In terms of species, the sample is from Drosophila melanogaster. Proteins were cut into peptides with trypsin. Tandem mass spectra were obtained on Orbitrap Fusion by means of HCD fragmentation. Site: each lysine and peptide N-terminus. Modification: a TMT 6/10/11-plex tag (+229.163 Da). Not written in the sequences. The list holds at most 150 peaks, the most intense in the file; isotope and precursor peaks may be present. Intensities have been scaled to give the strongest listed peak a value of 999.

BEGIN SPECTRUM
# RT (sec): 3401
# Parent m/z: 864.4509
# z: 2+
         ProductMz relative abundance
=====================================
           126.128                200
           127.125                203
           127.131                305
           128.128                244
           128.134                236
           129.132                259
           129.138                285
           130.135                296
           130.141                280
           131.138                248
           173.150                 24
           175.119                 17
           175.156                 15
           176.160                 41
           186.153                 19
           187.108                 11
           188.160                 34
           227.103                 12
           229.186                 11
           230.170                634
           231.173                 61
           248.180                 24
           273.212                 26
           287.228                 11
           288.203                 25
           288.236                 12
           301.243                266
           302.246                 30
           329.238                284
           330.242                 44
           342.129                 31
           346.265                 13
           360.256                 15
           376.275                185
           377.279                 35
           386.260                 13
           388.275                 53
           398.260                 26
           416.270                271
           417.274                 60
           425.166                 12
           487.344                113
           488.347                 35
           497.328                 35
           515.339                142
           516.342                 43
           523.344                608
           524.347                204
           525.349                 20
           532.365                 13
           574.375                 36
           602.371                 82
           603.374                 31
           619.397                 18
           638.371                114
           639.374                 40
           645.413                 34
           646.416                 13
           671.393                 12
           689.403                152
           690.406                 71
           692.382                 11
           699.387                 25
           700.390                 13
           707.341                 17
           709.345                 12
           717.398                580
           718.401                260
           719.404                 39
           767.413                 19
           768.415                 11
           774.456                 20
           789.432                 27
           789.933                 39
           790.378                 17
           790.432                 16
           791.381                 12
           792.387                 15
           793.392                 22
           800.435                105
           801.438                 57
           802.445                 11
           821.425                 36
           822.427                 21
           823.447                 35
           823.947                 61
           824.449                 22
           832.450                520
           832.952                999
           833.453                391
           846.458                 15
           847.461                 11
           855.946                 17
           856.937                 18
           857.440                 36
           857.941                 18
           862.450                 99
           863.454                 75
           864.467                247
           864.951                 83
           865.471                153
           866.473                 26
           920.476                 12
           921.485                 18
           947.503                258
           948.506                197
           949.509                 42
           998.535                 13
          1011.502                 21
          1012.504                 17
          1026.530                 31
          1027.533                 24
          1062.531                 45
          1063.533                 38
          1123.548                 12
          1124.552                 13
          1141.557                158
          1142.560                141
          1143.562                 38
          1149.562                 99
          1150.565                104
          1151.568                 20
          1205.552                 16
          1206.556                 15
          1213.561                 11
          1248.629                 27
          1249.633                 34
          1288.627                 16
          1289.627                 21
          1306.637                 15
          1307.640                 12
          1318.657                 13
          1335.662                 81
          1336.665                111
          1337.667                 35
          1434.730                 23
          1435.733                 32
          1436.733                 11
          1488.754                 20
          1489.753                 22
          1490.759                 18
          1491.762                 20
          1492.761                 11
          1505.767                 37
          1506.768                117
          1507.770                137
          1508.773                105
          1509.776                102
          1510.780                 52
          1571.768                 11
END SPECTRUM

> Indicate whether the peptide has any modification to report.
Yes, specifically oxidation on M6.

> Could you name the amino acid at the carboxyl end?
Residue: lysine (K).

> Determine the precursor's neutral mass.
Take the m/z, subtract 1.00728, multiply what remains by 2, and you get 1726.887 Da.

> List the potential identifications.
#1 VSVSDM[+15.9949]PEDFK (confidence 99%)

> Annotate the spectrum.
376.275 [y1] | 523.344 [y2] | 638.371 [y3] | 767.413 [y4] | 1011.502 [y6] | 1213.561 [y8] | 329.238 [b1] | 416.270 [b2] | 515.339 [b3] | 602.371 [b4] | 717.398 [b5] | 1205.552 [b9] | 846.458 [y5-18] | 947.503 [y6-64] | 1062.531 [y7-64] | 1149.562 [y8-64] | 1248.629 [y9-64] | 1335.662 [y10-64] | 398.260 [b2-18] | 497.328 [b3-18] | 699.387 [b5-18] | 800.435 [b6-64] | 1026.530 [b8-64] | 1141.557 [b9-64] | 1288.627 [b10-64] | 301.243 [a1] | 388.275 [a2] | 487.344 [a3] | 574.375 [a4] | 689.403 [a5] | 832.450 [precursor-64^2+] | 342.129 [int(PED)] | 230.170 [tag ion] | 126.128 [tag reporter] | 127.125 [tag reporter] | 127.131 [tag reporter] | 128.128 [tag reporter] | 128.134 [tag reporter] | 129.132 [tag reporter] | 129.138 [tag reporter] | 130.135 [tag reporter] | 130.141 [tag reporter] | 131.138 [tag reporter] | 231.173 [tag ion iso1] | 302.246 [a1 iso1] | 330.242 [b1 iso1] | 377.279 [y1 iso1] | 417.274 [b2 iso1] | 488.347 [a3 iso1] | 516.342 [b3 iso1] | 524.347 [y2 iso1] | 525.349 [y2 iso2] | 603.374 [b4 iso1] | 639.374 [y3 iso1] | 690.406 [a5 iso1] | 700.390 [b5-18 iso1] | 718.401 [b5 iso1] | 719.404 [b5 iso2] | 768.415 [y4 iso1] | 801.438 [b6-64 iso1] | 802.445 [b6-64 iso2] | 832.952 [precursor-64^2+ iso1] | 833.453 [precursor-64^2+ iso2] | 847.461 [y5-18 iso1] | 948.506 [y6-64 iso1] | 949.509 [y6-64 iso2] | 1012.504 [y6 iso1] | 1027.533 [b8-64 iso1] | 1063.533 [y7-64 iso1] | 1142.560 [b9-64 iso1] | 1143.562 [b9-64 iso2] | 1150.565 [y8-64 iso1] | 1151.568 [y8-64 iso2] | 1206.556 [b9 iso1] | 1249.633 [y9-64 iso1] | 1289.627 [b10-64 iso1] | 1336.665 [y10-64 iso1] | 1337.667 [y10-64 iso2]

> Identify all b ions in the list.
b1, b2, b3, b4, b5 and b9.

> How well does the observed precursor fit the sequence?
The mass error is +1.1 ppm, as the calculated m/z is 864.4499.

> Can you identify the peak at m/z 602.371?
m/z 602.371 = b4; the first 4 residues (VSVS), charge 1+.